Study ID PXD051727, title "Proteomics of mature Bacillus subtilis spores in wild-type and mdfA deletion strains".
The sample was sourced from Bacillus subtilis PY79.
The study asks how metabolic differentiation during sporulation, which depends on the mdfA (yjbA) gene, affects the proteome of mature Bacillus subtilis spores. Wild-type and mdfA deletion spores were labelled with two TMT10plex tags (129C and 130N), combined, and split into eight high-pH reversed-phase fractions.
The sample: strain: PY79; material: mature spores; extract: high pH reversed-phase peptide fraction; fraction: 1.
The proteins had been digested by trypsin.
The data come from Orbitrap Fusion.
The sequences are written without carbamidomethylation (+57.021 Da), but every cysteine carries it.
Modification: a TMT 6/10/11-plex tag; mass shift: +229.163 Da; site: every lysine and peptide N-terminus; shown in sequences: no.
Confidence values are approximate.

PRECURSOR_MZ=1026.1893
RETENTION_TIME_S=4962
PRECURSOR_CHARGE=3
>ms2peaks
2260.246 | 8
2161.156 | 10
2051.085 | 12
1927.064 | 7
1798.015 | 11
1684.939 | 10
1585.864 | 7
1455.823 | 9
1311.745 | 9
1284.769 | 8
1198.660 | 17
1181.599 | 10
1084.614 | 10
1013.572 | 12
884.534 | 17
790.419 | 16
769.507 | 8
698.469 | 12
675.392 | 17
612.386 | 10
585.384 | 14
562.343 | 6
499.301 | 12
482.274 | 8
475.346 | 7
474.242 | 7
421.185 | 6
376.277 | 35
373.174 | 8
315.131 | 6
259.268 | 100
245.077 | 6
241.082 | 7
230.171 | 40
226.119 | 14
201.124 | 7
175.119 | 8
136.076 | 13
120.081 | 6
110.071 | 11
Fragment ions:
376.277,y1 +K
585.384,b3 +ILE
698.469,b4 +L
769.507,b5 +A
884.534,b6 +D
1013.572,b7 +E
1084.614,b8 +A
1198.660,b9 +N
1311.745,b10 +I
675.392,y4-CH4SO
790.419,y5-CH4SO
1181.599,y8-CH4SO
315.131,int(EAN)
421.185,int(PADH)
110.071,Imm-H
136.076,Imm-Y
230.171,cleaved tag
Rank 1: ILELADEANIPADHVYEVN(deam)M(ox)SEK via the M+1 peak
Conf.: 0.85
Other contenders: none
Species: Bacillus subtilis